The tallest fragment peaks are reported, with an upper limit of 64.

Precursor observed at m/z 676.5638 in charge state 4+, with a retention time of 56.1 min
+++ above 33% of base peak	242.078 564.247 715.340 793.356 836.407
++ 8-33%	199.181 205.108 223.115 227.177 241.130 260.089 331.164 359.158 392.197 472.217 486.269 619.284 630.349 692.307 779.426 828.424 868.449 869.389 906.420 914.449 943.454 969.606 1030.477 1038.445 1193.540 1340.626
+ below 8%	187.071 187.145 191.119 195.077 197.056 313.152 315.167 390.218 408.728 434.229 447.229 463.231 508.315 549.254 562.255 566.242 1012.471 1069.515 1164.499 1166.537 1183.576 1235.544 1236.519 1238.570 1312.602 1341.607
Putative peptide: TRLDNDLDSYFKNNDVTQGDMNK, firm, 99%
Mods: none
Precursor error: +0.7 ppm
Matched intensity: 42%
Bonds covered: 13 of 22
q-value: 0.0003
Species: Plasmodium falciparum
Measured neutral mass: 2702.226 Da
Order not fixed by the main ion series: T1-D4, N5-D6, N13-D15, G19-D20, M21-K23
Peak assignments:
241.130 → b2-NH3
390.218 → int. FKN
392.197 → y3
463.231 → b8-H2O^2
472.217 → int. KNND
486.269 → b4
564.247 → y5
692.307 → y6
715.340 → b6
793.356 → y7
828.424 → b7
906.420 → b15^2
943.454 → b8
1012.471 → b9-H2O
1030.477 → b9
1193.540 → b10
1235.544 → y11
1340.626 → b11

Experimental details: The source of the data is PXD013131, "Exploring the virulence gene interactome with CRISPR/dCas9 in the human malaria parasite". The specimen is from Plasmodium falciparum 3D7. Recorded for this sample: strain: 3D7. Digestion was done with trypsin. Acquisition details: instrument Q Exactive HF-X, fragmentation HCD.